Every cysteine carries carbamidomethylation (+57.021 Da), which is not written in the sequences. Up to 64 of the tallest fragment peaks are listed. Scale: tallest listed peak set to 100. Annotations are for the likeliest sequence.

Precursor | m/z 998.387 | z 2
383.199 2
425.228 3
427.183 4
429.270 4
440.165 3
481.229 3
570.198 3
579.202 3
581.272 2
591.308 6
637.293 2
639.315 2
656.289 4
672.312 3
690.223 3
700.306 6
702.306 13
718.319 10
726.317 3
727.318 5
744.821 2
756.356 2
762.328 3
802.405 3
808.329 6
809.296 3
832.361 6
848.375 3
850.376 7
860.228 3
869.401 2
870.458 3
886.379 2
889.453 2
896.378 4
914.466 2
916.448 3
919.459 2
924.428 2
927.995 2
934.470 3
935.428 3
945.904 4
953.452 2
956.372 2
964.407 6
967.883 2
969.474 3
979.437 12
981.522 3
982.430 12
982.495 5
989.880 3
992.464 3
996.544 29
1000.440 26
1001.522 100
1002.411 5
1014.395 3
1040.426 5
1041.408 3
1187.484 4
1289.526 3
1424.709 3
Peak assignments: y10 (1040.426), y11 (1187.484), b5 (579.202), b7 (809.296), b8 (956.372), b6-H2O (690.223), prec-NH3(2+) (989.880)
Best match: DSFNDETFGSSDSTSEDR
Posterior probability: 60%
Other candidates: anything else (prob. 40%)

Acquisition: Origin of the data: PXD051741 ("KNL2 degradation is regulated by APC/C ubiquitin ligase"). Source species: Arabidopsis thaliana. Experimental condition: extract: IgG bead affinity purification, in-gel tryptic digest. Peptides were generated by digestion with trypsin. The spectra were recorded on maXis.